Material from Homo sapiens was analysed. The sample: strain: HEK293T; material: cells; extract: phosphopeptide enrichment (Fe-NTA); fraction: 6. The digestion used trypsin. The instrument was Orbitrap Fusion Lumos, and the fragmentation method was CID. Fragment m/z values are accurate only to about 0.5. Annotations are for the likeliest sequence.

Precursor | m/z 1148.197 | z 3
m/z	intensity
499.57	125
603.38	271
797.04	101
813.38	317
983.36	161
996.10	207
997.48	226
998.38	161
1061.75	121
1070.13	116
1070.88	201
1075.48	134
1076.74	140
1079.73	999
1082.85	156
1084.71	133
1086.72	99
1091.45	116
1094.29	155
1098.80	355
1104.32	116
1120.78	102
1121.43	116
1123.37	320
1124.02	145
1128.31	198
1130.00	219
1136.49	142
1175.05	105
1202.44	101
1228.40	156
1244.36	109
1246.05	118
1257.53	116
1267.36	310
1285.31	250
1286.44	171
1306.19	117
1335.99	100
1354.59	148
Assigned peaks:
| m/z | ion |
|---|---|
| 603.38 | y4 |
| 813.38 | y6 |
| 997.48 | y8 |
| 499.57 | y8^2+ |
| 1084.71 | y9 |
| 996.10 | y18^2+ |
| 1079.73 | y19^2+ |
| 1136.49 | y20^2+ |
| 1228.40 | y22^2+ |
| 1267.36 | b9-NH3 |
| 1306.19 | b22-H2O^2+ or y24-H3PO4^2+ |
| 998.38 | y8 13C |
ID: [TMT6plex]-M[Oxidation]QNNSS[Phospho]PSIS[Phospho]PNTSFTSDGSPSPLGGIK[TMT6plex] as its M+1 isotope
Estimated confidence: 0.15
Alternative assignments: [TMT6plex]-M[Oxidation]QNNSSPSIS[Phospho]PNTSFTSDGS[Phospho]PSPLGGIK[TMT6plex] as its M+1 isotope, 0.10; [TMT6plex]-M[Oxidation]QNNSS[Phospho]PSISPNTSFTSDGS[Phospho]PSPLGGIK[TMT6plex] as its M+1 isotope, 0.05
Localization is not certain.